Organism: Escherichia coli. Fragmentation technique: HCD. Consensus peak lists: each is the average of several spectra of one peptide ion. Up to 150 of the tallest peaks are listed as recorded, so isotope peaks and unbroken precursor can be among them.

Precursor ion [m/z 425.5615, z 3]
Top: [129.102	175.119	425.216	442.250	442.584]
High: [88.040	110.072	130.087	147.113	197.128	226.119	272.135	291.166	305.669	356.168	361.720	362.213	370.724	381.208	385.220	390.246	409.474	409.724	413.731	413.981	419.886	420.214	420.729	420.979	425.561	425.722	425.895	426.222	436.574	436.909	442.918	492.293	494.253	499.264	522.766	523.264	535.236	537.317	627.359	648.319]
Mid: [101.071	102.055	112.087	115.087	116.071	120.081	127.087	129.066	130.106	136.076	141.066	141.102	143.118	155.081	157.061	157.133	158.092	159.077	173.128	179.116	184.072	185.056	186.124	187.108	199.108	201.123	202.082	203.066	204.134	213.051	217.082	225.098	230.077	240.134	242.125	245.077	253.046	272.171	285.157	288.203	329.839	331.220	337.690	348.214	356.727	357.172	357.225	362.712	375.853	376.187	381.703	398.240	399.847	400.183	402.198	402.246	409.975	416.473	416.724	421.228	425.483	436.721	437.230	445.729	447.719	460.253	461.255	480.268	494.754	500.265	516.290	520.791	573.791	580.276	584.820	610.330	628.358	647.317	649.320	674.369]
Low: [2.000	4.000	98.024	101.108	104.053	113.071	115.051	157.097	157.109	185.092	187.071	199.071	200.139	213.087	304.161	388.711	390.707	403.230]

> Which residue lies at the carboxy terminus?
Lysine (K).

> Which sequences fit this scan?
RDINKLDESGK (confidence 0.99)

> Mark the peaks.
y1 = 147.113 | y2 = 204.134 | y3 = 291.166 | y4 = 420.214 | y5 = 535.236 | y6 = 648.319 | y7++ = 388.711 | y8++ = 445.729 | b2 = 272.135 | b3 = 385.220 | b4 = 499.264 | b5 = 627.359 | b6++ = 370.724 | y1-H2O = 129.102 | y1-NH3 = 130.087 | y2-H2O = 186.124 | y2-NH3 = 187.108 | y4-H2O = 402.198 | b5-NH3 = 610.330 | b5-NH3++ = 305.669 | b6-H2O++ = 361.720 | b6-NH3++ = 362.213 | p-NH3+++ = 419.886 | p+++ = 425.561 | D immonium = 88.040 | K immonium = 101.108 | E immonium = 102.055 | R-NH3 immonium = 112.087 | y1-H2O 13C = 130.106 | b6-NH3++ 13C = 362.712 | p+++ 13C = 425.895 | p+++ 13C2 = 426.222 | b4 13C = 500.265 | b5 13C = 628.358 | y6 13C = 649.320

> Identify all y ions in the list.
y1, y2, y3, y4, y5, y6, y7 and y8.

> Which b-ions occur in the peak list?
b2, b3, b4, b5 and b6.

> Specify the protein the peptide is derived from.
HTH-type transcriptional regulator UlaR (ulaR, P0A9W0), residues 38 to 48.